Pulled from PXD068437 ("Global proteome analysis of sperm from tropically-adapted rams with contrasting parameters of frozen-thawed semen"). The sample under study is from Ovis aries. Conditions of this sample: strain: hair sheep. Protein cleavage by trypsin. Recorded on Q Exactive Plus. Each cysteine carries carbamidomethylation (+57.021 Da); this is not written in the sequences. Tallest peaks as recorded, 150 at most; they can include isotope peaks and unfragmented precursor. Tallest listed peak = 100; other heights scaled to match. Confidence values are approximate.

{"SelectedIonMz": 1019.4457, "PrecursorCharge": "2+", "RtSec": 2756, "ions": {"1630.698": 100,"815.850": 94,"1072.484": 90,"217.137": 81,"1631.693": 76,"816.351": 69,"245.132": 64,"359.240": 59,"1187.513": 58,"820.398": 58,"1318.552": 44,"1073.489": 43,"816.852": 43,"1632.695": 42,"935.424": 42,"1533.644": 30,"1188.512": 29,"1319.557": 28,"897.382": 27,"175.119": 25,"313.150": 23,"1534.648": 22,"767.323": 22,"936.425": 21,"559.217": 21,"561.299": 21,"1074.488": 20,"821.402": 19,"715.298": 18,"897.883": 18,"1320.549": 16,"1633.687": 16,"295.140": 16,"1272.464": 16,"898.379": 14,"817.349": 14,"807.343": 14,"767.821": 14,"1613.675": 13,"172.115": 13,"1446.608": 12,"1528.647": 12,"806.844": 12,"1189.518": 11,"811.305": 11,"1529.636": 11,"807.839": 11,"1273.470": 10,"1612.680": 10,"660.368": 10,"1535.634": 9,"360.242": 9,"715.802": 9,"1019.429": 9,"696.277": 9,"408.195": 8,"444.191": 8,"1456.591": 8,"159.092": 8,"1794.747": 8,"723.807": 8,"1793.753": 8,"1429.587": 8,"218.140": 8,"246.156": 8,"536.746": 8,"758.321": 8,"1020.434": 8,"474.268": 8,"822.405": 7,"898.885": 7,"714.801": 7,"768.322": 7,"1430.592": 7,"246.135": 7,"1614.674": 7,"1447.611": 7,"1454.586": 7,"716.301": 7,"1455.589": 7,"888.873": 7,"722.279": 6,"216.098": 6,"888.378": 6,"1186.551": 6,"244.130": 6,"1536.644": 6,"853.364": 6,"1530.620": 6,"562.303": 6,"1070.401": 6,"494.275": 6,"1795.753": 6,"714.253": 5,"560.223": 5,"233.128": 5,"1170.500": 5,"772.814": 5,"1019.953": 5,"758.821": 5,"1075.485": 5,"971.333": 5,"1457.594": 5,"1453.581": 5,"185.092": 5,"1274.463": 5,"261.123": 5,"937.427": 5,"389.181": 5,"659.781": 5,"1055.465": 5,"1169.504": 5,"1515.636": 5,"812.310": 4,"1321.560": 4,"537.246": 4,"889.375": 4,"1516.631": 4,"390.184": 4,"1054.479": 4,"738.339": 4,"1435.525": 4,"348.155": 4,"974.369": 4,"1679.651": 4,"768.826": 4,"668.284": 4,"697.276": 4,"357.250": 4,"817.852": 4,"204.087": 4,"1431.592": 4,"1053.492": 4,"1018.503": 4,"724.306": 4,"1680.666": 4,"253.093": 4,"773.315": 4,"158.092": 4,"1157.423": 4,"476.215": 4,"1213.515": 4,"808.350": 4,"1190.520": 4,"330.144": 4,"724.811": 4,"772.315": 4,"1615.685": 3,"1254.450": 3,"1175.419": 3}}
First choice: MLYPSQMDHDCVSDLAR
Assignment confidence: 99%
Mass error: +0.7 ppm; Matched intensity: 87%; Backbone bonds with an ion: 15 of 16; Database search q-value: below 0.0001; Order not shown by the fragments: M1-L2
Peak identities: [(1630.698, "y14"), (815.850, "y14++"), (1072.484, "y9"), (217.137, "a2"), (1631.693, "y14 isotope"), (816.351, "y14++ isotope"), (245.132, "b2"), (359.240, "y3"), (1187.513, "y10"), (820.398, "y7"), (1318.552, "y11"), (1073.489, "y9 isotope"), (816.852, "y14++ 2nd isotope"), (1632.695, "y14 2nd isotope"), (935.424, "y8"), (1533.644, "y13"), (1188.512, "y10 isotope"), (1319.557, "y11 isotope"), (897.382, "y15++"), (175.119, "y1"), (313.150, "int PSQ"), (1534.648, "y13 isotope"), (767.323, "y13++"), (936.425, "y8 isotope"), (559.217, "int PSQMD"), (561.299, "y5"), (1074.488, "y9 2nd isotope"), (821.402, "y7 isotope"), (715.298, "y12-NH3++"), (897.883, "y15++ isotope"), (1320.549, "y11 2nd isotope"), (1633.687, "y14 3rd isotope"), (295.140, "int PSQ-H2O"), (898.379, "y15++ 2nd isotope"), (817.349, "y14++ 3rd isotope"), (807.343, "y14-NH3++"), (767.821, "y13++ isotope"), (1613.675, "y14-NH3"), (1446.608, "y12"), (806.844, "y14-H2O++"), (1189.518, "y10 2nd isotope"), (807.839, "y14-NH3++ isotope"), (1612.680, "y14-H2O"), (660.368, "y6"), (360.242, "y3 isotope"), (715.802, "y12-NH3++ isotope"), (696.277, "int PSQMDH"), (408.195, "b3"), (444.191, "int PSQM"), (1794.747, "y15 isotope"), (723.807, "y12++"), (1793.753, "y15"), (1429.587, "y12-NH3"), (218.140, "a2 isotope"), (246.156, "y2"), (536.746, "y9++"), (758.321, "y13-H2O++"), (474.268, "y4"), (822.405, "y7 2nd isotope"), (898.885, "y15++ 3rd isotope"), (714.801, "y12-H2O++"), (768.322, "y13++ 2nd isotope"), (1430.592, "y12-NH3 isotope"), (246.135, "b2 isotope"), (1614.674, "y14-NH3 isotope"), (1447.611, "y12 isotope"), (716.301, "y12-NH3++ 2nd isotope"), (888.873, "y15-H2O++ isotope"), (216.098, "int SQ"), (888.378, "y15-H2O++"), (562.303, "y5 isotope"), (1795.753, "y15 2nd isotope"), (560.223, "int PSQMD isotope"), (233.128, "int YP-CO"), (1170.500, "y10-H2O isotope"), (758.821, "y13-H2O++ isotope"), (1075.485, "y9 3rd isotope"), (185.092, "int PS"), (261.123, "int YP"), (937.427, "y8 2nd isotope"), (659.781, "y11++"), (1055.465, "y9-NH3"), (1169.504, "y10-H2O"), (1515.636, "y13-H2O"), (1321.560, "y11 3rd isotope"), (537.246, "y9++ isotope"), (889.375, "y15-H2O++ 2nd isotope"), (1516.631, "y13-H2O isotope"), (1054.479, "y9-H2O"), (348.155, "int YPS"), (1679.651, "b14"), (768.826, "y13++ 3rd isotope"), (697.276, "int PSQMDH isotope"), (1431.592, "y12-NH3 2nd isotope"), (724.306, "y12++ isotope"), (1680.666, "b14 isotope"), (253.093, "int DH"), (158.092, "y1-NH3"), (476.215, "int YPSQ"), (1190.520, "y10 3rd isotope"), (330.144, "int YPS-H2O"), (724.811, "y12++ 2nd isotope"), (1615.685, "y14-NH3 2nd isotope")]